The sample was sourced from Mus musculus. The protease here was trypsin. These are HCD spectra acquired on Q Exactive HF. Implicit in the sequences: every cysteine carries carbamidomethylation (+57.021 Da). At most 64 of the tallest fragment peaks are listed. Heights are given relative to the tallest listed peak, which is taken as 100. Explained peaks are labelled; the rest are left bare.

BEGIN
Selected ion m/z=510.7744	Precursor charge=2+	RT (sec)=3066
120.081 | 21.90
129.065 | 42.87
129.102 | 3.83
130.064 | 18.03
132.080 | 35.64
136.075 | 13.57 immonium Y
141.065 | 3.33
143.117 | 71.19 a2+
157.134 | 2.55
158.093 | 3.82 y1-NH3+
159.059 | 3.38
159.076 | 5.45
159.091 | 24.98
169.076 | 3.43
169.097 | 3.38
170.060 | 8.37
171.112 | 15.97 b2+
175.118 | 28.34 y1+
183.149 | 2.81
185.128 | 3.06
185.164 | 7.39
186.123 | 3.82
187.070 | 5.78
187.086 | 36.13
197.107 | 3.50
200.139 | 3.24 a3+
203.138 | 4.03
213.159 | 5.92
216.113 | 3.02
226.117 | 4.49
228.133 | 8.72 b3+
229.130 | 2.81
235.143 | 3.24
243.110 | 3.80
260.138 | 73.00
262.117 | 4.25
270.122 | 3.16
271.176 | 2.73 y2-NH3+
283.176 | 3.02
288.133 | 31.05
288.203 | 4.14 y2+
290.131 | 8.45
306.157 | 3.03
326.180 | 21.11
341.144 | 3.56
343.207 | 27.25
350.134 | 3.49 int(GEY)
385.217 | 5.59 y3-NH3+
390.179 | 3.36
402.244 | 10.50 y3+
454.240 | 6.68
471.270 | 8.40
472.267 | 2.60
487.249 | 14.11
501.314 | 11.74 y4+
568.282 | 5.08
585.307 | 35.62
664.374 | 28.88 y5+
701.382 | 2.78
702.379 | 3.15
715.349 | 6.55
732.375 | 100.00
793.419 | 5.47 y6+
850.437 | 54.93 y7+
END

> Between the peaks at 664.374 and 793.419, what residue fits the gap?
Peak-to-peak difference 129.045; matches glutamate (E), residue mass 129.043.

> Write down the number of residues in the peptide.
Its length is 9 residues.

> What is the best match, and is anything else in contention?
GIGEYVNIR
Assignment confidence: 0.99

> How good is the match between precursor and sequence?
The expected m/z is 510.7773, making the error -5.6 ppm.

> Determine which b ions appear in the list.
b2 and b3.

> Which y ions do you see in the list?
y1, y2, y3, y4, y5, y6 and y7.